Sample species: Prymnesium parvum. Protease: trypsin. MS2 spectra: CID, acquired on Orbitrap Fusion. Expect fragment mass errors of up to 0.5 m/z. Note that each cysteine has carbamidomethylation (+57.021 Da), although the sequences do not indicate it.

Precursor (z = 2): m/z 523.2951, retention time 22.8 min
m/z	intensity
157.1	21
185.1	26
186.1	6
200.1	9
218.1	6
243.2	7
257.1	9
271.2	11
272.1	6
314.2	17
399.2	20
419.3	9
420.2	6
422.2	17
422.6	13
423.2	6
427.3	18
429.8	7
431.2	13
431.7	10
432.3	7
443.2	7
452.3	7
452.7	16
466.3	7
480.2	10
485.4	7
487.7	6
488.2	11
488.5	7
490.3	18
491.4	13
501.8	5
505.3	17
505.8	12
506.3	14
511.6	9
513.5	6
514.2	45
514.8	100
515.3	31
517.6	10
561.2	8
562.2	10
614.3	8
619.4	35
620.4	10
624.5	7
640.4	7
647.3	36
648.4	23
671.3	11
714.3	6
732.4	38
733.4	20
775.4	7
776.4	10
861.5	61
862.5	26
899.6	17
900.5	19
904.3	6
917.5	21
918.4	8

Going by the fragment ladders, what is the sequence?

Given a precursor m/z of 523.2951 and a charge of 2+, the neutral mass equals 1044.576 Da.

Beginning at water plus a proton (19.018), read the y ions from the C-terminus:
y 419.3: +400.3 = an unread stretch
y 490.3: +71.0 = A
y 619.4: +129.1 = E
y 732.4: +113.0 = L/I
y 861.5: +129.1 = E
From: last y ion; to: whole peptide (MH+); difference: 184.1 = perhaps A + L/I, or P + S (order unknown)

Take a proton (1.007) as the start and read the b series from the N-terminus:
b2 185.1: +184.1 = perhaps A + L/I, or P + S (order unknown)
b3 314.2: +129.1 = E
b4 427.3: +113.1 = L/I
b 714.3: +287.0 = perhaps M + R, or T + W (order unknown)
b 899.6: +185.3 = perhaps A + N, or G + K/Q (order unknown)
Step from the final b ion to the whole peptide (MH+ - H2O): 128.0 = K/Q

Joining the ladders at b 714.3 and y 419.3: 87.0 = S

Result: [184.1 Da]ELEAS[185.3 Da](K/Q), incomplete where a mass is shown. Mass does not tell L from I, so L stands for either.

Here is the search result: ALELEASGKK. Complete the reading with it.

Gap 184.1 -> AL (184.121)
Gap 185.3 -> GK (185.116)
Calculated mass 1044.582 Da; observed 1044.576 Da.

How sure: 0.99
Peak identities: 157.1 a2+, 185.1 b2+, 257.1 y2-H2O+, 314.2 b3+, 399.2 a4+, 419.3 y4+, 427.3 b4+, 490.3 y5+, 514.8 parent-H2O++, 619.4 y6+, 620.4 y6+ M+1, 714.3 b7+, 732.4 y7+, 733.4 y7+ M+1, 861.5 y8+, 862.5 y8+ M+1, 899.6 b9+